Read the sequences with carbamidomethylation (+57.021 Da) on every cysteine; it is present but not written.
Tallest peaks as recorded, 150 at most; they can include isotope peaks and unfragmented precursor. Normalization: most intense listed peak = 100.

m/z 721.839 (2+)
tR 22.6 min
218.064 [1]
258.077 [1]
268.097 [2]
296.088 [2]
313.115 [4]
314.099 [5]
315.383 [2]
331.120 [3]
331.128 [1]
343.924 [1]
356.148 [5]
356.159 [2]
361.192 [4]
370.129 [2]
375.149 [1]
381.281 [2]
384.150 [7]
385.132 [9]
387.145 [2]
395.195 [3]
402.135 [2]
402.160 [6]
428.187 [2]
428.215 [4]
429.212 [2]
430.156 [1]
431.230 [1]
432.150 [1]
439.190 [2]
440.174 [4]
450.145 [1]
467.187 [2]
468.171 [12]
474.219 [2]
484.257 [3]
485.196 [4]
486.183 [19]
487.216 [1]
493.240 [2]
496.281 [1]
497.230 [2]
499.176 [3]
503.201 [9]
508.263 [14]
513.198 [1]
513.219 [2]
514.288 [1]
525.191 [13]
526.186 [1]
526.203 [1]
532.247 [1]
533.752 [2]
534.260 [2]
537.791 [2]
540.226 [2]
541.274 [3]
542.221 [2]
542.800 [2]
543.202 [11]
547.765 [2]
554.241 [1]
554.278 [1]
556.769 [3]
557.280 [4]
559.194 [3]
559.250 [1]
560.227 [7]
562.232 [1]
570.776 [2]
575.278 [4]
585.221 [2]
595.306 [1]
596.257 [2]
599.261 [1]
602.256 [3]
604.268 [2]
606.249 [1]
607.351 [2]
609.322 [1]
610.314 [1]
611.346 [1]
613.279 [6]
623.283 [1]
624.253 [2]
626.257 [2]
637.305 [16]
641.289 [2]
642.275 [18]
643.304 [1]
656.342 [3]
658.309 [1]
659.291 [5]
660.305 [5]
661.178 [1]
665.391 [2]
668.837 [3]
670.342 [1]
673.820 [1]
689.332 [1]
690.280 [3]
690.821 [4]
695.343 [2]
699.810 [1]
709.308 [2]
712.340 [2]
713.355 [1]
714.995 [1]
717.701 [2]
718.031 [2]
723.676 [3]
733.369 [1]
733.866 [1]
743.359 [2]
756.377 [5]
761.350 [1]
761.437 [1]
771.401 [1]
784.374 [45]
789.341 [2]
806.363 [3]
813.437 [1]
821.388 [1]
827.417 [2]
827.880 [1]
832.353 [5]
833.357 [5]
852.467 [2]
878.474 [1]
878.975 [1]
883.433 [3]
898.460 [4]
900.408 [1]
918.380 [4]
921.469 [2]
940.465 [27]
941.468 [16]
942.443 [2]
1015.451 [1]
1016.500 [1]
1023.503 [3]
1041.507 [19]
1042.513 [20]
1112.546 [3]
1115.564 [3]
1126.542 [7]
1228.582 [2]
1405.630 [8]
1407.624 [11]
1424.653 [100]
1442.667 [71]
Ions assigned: y2 +WR at 361.19 | y3 +F at 508.26 | y4 +E at 637.31 | y5 +F at 784.37 | y6 +V at 883.43 | y7 +G at 940.47 | y8 +T at 1041.51 | y9 +A at 1112.55 | y9^2 at 556.77 | b3 +QSD at 331.12 | b4 +A at 402.16 | b5 +T at 503.20 | b6 +G at 560.23 | b7 +V at 659.29 | b8 +F at 806.36 | y8-H2O at 1023.50 | y9-H2O^2 at 547.77 | b3-H2O at 313.12 | b3-NH3 at 314.10 | b4-H2O at 384.15 | b4-NH3 at 385.13 | b5-H2O at 485.20 | b5-NH3 at 486.18 | b6-H2O at 542.22 | b6-NH3 at 543.20 | b7-H2O at 641.29 | b7-NH3 at 642.28 | b8-NH3 at 789.34 | b9-NH3 at 918.38 | prec at 1442.67 | int SDAT at 375.15 | y7 iso1 at 941.47 | y8 iso1 at 1042.51
Sequences that fit:
- QSDATGVFEFWR | high
Mods: none
Chemical formula: C66H91N17O20
Explained intensity: 50%
Bonds covered: 8 of 11
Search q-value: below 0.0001
Protein's organism: Akkermansia muciniphila
Order not shown by the fragments: Q1-D3, W11-R12

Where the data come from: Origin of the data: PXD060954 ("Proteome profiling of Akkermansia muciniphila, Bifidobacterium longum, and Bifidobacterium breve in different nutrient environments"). The material is from Akkermansia muciniphila ATCC BAA-835. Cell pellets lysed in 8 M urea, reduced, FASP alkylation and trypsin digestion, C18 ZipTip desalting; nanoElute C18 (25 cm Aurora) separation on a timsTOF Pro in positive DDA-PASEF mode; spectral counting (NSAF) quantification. Protease: trypsin. The data come from timsTOF Pro.